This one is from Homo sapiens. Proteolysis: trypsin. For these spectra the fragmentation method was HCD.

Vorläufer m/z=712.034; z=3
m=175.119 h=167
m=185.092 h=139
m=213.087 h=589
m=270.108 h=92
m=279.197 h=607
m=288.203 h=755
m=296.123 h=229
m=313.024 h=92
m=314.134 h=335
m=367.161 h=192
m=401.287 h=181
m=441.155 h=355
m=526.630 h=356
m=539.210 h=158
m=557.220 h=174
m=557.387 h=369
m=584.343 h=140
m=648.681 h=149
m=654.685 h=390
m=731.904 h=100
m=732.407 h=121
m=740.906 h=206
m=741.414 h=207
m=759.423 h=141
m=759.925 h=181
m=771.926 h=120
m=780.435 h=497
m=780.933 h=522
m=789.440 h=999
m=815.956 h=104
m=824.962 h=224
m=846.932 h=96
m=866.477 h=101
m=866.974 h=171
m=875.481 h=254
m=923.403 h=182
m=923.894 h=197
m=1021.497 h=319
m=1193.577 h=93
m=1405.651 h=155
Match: GDPDTAPPSERPLEDLRLR
ID confidence: 0.99
PTMs: none | Theoretical neutral mass: 2133.0814 Da | Cleavages seen: 8 of 18
Fragment annotation:
y1: 175.119
y2: 288.203
y4: 557.387
y4(2+): 279.197
y13(2+): 789.440
y14(2+): 824.962
y15(2+): 875.481
y17(3+): 654.685
b3: 270.108
b6: 557.220
y12-H2O(2+): 731.904
y12-NH3(2+): 732.407
y13-H2O(2+): 780.435
y13-NH3(2+): 780.933
y14-H2O(2+): 815.956
y15-H2O(2+): 866.477
y15-NH3(2+): 866.974
b6-H2O: 539.210
int PS: 185.092
int DP: 213.087
int PDT-H2O: 296.123
int PDT: 314.134